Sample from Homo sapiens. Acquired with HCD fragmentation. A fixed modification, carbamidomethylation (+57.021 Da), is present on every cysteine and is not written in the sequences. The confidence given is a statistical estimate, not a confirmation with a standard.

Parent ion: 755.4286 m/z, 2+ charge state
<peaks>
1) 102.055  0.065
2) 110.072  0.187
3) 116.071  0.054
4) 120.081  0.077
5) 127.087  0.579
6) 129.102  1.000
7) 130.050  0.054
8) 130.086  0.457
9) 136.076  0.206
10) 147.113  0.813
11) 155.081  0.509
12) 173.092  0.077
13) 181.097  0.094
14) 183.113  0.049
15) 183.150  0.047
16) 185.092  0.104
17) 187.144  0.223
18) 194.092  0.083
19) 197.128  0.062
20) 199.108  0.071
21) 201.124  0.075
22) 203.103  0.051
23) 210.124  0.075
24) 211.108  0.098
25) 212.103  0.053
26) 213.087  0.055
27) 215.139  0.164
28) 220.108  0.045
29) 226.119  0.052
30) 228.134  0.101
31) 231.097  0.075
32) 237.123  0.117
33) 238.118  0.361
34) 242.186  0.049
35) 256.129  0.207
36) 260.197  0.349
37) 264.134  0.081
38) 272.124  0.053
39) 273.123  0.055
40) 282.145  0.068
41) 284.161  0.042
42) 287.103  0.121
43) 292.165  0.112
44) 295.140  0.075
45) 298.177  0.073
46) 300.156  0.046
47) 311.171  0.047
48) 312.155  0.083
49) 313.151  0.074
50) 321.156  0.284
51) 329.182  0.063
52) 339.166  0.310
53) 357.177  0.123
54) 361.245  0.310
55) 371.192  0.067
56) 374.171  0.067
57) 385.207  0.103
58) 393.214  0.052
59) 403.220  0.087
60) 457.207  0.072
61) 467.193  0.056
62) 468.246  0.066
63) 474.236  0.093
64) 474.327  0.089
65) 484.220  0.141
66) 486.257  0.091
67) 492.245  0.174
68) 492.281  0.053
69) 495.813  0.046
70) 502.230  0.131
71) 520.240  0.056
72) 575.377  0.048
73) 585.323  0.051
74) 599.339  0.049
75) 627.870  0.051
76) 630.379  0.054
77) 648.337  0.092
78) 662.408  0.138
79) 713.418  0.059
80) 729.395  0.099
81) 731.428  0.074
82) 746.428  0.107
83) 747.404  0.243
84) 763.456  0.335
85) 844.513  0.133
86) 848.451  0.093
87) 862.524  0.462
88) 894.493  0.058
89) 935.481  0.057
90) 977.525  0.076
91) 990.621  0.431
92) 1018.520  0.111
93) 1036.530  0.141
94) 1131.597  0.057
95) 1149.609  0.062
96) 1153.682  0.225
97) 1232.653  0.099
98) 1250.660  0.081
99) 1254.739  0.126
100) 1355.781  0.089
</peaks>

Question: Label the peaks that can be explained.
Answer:
147.113  y1
260.197  y2
361.245  y3
474.327  y4
575.377  y5
662.408  y6
763.456  y7
862.524  y8
990.621  y9
495.813  y9++
1153.682  y10
1254.739  y11
627.870  y11++
1355.781  y12
155.081  b2
256.129  b3
357.177  b4
520.240  b5
648.337  b6
747.404  b7
848.451  b8
935.481  b9
468.246  b9++
1036.530  b10
1149.609  b11
1250.660  b12
129.102  y1-H2O
130.086  y1-NH3
242.186  y2-H2O
844.513  y8-H2O
238.118  b3-H2O
339.166  b4-H2O
502.230  b5-H2O
729.395  b7-H2O
1018.520  b10-H2O
1131.597  b11-H2O
1232.653  b12-H2O
127.087  a2
228.134  a3
329.182  a4
492.245  a5
746.428  parent-H2O++
181.097  internal PT-H2O
183.113  internal VT-H2O
185.092  internal TT-H2O
187.144  internal TL-CO
197.128  internal TL-H2O
199.108  internal PT
201.124  internal VT
203.103  internal TT
215.139  internal TL
282.145  internal PTT-H2O
292.165  internal YK
300.156  internal PTT
393.214  internal TYK
403.220  internal TSTL
492.281  internal TYKV
136.076  immonium Y

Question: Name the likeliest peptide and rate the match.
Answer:
- GPTTYKVTSTLTIK, 0.99

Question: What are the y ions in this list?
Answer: y1, y2, y3, y4, y5, y6, y7, y8, y9, y10, y11 and y12.

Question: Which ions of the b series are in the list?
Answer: b2, b3, b4, b5, b6, b7, b8, b9, b10, b11 and b12.

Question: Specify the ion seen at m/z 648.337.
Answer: m/z 648.337 corresponds to b6, i.e. the first 6 residues (GPTTYK), charge 1+.